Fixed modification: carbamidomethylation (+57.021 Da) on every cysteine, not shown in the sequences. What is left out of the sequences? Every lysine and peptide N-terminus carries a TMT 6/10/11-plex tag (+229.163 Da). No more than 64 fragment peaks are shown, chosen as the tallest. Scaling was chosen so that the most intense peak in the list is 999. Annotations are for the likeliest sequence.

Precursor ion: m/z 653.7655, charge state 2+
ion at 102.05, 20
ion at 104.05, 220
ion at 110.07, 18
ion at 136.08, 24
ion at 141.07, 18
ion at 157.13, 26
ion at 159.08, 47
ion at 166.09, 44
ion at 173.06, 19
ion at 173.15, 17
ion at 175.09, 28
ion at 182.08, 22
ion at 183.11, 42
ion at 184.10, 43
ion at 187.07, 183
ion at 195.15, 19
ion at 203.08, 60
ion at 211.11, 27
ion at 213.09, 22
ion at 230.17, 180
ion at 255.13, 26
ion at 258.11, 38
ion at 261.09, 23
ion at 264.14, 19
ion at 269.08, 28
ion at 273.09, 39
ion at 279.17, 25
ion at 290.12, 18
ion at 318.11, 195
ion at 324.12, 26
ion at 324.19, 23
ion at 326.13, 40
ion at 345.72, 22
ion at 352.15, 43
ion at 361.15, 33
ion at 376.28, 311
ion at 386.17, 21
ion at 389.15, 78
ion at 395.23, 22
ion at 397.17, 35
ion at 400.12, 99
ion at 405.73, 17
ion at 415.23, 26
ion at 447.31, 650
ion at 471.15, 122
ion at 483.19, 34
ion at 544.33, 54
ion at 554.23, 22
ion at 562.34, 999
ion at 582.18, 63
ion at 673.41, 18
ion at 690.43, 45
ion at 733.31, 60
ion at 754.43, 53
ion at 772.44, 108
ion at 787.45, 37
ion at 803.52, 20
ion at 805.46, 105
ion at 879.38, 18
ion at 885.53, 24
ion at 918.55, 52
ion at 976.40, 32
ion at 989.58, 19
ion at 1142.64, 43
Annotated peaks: 182.08: y1 +Y, 733.31: b5, 976.40: b8-H2O, 104.05: imm M, 136.08: imm Y, 230.17: cleaved tag
Call: GNCGDSSSMY
P(correct): 40%
Lower-ranked matches: something unlisted (60%)
Precursor neutral mass: 1305.516 Da

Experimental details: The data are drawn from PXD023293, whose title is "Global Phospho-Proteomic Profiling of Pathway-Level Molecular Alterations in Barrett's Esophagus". Species sampled: Homo sapiens. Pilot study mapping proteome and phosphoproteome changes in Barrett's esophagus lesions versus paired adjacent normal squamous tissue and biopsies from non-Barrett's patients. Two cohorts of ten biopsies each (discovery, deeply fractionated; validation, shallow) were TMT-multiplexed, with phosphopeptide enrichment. Sample conditions: material: esophageal biopsy; multiplexed: Barrett's esophagus, paired adjacent normal and non-Barrett's control biopsies. The protein sample was treated with trypsin for digestion. The experiment used Q Exactive HF-X as its mass spectrometer. Processing: isotope clusters collapsed and converted to charge 1; other peaks left as measured.